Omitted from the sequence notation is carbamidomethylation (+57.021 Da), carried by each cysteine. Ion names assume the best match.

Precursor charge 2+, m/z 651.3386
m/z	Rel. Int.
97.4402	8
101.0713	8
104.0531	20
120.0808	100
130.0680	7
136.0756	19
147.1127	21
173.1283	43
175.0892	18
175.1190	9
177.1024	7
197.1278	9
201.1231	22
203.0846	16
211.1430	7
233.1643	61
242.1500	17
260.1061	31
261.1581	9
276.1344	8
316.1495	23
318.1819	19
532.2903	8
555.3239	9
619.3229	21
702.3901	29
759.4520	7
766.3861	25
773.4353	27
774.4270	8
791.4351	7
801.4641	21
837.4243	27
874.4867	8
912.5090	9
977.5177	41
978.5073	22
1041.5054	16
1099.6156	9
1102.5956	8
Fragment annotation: 175.1190 y1, 532.2903 y4, 619.3229 y5, 766.3861 y6, 837.4243 y7, 1041.5054 y9, 261.1581 b2, 318.1819 b3, 555.3239 y5-CH4SO, 702.3901 y6-CH4SO, 977.5177 y9-CH4SO, 233.1643 a2, 211.1430 internal-PL, 276.1344 internal-GFA, 104.0531 immonium M, 120.0808 immonium F
Sequences that fit:
#1 LFGFAFSPLM[Oxidation]R	confident, 99%
Explained intensity: 53% | Organism: Mus musculus | Residues the ladder does not order: L1-F2, P8-M10

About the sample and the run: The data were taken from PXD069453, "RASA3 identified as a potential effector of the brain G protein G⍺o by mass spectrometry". The sample comes from Mus musculus. Experimental condition: material: whole brain lysate immunoprecipitate; treatment: anti-Gαo IP, GDP; dose: 100 µM nucleotide; extract: gel plug in-gel tryptic digest. enzyme=trypsin. Tandem mass spectra were obtained on Q Exactive Plus.